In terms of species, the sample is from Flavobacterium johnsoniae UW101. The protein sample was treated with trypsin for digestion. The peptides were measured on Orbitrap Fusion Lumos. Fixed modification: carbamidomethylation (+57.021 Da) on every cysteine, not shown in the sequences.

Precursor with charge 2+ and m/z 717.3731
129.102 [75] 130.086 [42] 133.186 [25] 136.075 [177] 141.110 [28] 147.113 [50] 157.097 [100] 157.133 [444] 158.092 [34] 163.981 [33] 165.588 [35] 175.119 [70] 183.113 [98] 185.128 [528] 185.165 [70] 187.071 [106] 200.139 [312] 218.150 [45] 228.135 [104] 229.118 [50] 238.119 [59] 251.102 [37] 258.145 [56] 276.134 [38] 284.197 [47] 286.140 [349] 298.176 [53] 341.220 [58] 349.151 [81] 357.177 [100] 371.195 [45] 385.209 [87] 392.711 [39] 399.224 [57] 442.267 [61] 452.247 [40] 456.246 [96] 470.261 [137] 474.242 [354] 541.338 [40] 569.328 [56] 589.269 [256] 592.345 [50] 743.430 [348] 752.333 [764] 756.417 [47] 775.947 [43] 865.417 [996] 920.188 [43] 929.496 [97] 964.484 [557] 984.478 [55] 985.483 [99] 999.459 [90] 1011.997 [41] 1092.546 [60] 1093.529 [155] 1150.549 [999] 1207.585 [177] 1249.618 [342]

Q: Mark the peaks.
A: 175.119 (y1), 474.242 (y4), 589.269 (y5), 752.333 (y6), 865.417 (y7), 964.484 (y8), 1093.529 (y9), 1150.549 (y10), 1249.618 (y11), 185.128 (b2), 284.197 (b3), 341.220 (b4), 470.261 (b5), 569.328 (b6), 158.092 (y1-NH3), 452.247 (b5-H2O), 157.133 (a2), 442.267 (a5), 541.338 (a6), 129.102 (int VG-CO), 157.097 (int VG), 187.071 (int GE), 229.118 (int EV), 286.140 (int VGE), 385.209 (int VGEV), 399.224 (int IVGE), 136.075 (imm. Y)

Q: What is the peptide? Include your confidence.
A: AIVGEVIYDNQGR
Estimated confidence: 99%
Other contenders: none in contention

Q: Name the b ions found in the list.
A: b2, b3, b4, b5 and b6.

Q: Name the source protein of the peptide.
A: YD repeat protein (Fjoh_0606, A5FMC0), residues 405 to 417.

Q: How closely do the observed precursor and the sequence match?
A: Against the calculated m/z of 717.3728, the error is +0.4 ppm.